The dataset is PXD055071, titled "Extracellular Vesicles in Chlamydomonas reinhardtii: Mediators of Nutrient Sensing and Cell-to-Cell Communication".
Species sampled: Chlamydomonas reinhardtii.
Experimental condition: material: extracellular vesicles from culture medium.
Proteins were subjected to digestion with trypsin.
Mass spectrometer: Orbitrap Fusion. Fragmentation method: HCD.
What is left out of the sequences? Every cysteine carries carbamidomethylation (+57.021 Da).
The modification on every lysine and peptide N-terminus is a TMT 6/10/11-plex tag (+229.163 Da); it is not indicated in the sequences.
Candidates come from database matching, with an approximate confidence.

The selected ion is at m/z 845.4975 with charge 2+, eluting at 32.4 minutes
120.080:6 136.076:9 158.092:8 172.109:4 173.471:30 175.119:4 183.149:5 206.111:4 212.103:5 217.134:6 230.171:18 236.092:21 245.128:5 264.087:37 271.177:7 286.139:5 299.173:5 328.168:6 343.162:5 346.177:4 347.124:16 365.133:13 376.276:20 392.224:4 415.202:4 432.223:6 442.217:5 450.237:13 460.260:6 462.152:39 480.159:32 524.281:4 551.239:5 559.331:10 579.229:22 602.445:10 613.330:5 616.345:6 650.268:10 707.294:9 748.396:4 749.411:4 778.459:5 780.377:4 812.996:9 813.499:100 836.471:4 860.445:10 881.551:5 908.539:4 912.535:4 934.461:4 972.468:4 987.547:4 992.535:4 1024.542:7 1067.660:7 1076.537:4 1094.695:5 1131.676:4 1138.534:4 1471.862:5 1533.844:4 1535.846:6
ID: TEVGPLM[Oxidation]DLLK
Reliability: 90%
PTMs: oxidation on M7 | Monoisotopic mass: 1688.9788 Da | Error: +1.0 ppm | Matched intensity: 27% | Bond coverage: 5 of 10 | Protein: MHD2 domain-containing protein (CHLRE_11g467500v5, A0A2K3D823) | Location: 1211-1221 | Organism: Chlamydomonas reinhardtii | Precursor neutral mass: 1688.980 Da | Order not shown by the fragments: T1-E2, P5-D8
Fragment assignments:
376.276 y1+
602.445 y3+
1131.676 y8+
460.260 b2+
559.331 b3+
616.345 b4+
813.499 precursor-CH4SO++
230.171 cleaved tag